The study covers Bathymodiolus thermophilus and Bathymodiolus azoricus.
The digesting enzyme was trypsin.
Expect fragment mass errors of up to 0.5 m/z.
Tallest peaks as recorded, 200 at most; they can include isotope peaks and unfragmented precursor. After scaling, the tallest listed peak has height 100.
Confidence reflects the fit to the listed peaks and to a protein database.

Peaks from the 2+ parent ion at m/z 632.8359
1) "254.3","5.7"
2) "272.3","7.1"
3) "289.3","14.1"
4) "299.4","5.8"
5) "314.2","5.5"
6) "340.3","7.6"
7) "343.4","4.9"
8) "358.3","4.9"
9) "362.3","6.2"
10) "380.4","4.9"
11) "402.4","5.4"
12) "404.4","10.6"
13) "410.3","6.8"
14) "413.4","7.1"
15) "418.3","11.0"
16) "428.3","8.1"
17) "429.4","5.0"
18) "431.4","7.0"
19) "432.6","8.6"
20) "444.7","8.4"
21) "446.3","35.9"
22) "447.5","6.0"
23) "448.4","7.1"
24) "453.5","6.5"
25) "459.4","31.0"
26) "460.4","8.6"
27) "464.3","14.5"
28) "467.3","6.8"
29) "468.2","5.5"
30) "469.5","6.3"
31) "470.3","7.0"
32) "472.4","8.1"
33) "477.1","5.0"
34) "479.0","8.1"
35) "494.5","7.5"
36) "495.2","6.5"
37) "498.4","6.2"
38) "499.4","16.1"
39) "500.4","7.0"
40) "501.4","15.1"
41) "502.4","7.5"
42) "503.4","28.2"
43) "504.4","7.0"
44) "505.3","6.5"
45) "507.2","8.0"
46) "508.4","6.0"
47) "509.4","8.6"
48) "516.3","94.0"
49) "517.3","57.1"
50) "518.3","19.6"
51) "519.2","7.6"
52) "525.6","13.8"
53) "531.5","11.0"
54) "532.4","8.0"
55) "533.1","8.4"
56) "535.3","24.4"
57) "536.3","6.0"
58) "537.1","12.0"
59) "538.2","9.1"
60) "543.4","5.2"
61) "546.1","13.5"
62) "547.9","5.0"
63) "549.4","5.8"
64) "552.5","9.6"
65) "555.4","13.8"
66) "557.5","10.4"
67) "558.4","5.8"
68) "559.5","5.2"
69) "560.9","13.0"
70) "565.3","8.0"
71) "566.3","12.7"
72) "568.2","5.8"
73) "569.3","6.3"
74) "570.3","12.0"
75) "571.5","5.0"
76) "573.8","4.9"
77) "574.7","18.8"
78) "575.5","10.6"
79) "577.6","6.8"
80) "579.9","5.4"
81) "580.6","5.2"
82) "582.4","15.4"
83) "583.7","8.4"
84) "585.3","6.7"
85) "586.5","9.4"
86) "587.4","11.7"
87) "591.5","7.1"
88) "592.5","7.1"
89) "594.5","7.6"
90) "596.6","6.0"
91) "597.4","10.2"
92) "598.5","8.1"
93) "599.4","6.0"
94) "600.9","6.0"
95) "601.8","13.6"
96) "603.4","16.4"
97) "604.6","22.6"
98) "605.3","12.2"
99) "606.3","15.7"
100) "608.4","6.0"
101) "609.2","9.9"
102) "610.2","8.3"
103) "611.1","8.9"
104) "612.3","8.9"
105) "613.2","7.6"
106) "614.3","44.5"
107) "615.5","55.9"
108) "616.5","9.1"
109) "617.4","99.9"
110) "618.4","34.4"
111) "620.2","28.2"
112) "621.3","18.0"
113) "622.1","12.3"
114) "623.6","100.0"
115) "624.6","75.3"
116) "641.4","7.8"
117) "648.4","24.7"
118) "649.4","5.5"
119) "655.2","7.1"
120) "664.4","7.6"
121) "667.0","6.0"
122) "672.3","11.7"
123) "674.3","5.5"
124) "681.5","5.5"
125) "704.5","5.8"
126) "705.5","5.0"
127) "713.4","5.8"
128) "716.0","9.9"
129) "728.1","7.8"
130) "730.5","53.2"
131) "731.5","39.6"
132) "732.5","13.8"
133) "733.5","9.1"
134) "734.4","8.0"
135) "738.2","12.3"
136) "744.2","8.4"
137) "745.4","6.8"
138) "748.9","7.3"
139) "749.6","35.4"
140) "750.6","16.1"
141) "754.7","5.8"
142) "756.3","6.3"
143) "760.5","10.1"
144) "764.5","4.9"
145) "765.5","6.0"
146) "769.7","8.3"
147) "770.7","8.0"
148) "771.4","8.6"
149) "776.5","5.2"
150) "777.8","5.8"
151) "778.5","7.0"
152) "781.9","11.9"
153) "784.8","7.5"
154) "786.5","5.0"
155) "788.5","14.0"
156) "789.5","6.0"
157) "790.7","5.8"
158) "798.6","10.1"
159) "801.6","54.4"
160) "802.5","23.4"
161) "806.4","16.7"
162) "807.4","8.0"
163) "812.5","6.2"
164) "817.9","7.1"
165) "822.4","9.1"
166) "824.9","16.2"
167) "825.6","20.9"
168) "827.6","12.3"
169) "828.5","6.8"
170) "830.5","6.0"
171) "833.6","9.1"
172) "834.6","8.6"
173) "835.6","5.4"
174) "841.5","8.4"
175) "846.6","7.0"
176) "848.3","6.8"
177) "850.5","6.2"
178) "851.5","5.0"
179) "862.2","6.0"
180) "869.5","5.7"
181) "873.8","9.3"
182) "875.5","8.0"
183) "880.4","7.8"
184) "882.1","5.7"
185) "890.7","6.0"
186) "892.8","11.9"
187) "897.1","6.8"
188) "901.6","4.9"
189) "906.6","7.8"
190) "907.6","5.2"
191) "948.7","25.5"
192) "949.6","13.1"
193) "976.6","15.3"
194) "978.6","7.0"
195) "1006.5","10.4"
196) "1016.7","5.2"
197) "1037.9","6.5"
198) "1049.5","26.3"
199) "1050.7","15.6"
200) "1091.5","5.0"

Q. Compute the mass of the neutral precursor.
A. The expression (m/z − 1.00728) × 2 evaluates to 1263.657 Da.

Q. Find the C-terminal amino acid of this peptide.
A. R (arginine).

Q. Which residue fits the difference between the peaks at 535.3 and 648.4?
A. They sit 113.1 apart, and that matches leucine or isoleucine (L/I) (residue mass 113.1).

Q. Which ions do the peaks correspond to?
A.
m/z 402.4: y3
m/z 459.4: y4
m/z 516.3: y5
m/z 617.4: y6
m/z 730.5: y7
m/z 801.6: y8
m/z 948.7: y9
m/z 464.3: b5
m/z 535.3: b6
m/z 648.4: b7
m/z 749.6: b8
m/z 976.6: b11
m/z 272.3: y2-NH3
m/z 498.4: y5-H2O
m/z 499.4: y5-NH3
m/z 446.3: b5-H2O
m/z 788.5: b9-H2O
m/z 289.3: y2 or a4
m/z 623.6: precursor-H2O^2
m/z 460.4: y4 iso1
m/z 500.4: y5-NH3 iso1
m/z 536.3: b6 iso1
m/z 618.4: y6 iso1
m/z 649.4: b7 iso1
m/z 750.6: b8 iso1
m/z 789.5: b9-H2O iso1
m/z 802.5: y8 iso1
m/z 949.6: y9 iso1

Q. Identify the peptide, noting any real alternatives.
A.
#1 SGATFAITGGINR 99%